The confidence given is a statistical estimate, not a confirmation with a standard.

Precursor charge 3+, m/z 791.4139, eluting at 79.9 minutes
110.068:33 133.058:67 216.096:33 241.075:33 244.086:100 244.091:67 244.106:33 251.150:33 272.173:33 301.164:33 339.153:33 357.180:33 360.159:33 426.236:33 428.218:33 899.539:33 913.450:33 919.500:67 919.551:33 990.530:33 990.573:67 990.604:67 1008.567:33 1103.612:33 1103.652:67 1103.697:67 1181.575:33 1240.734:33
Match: DQLAM(+15.99)AGLTSQHIASTALTTLGR, high
Modified residues: oxidation on M5
Formula: C99H170N30O35S
Monoisotopic mass: 2371.2166 Da
Taxon: Chlamydomonas reinhardtii
Observed mass: 2371.220 Da
Annotated peaks: y10 = 990.573, y11 = 1103.652, y12 = 1240.734, b2 = 244.091, b3 = 357.180, b4 = 428.218, b18^2 = 913.450, a2 = 216.096

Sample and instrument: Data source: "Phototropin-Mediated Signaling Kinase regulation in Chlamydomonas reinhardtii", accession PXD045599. The material is from Chlamydomonas reinhardtii. Enzyme used for proteolysis: trypsin. These spectra were measured on TripleTOF 5600.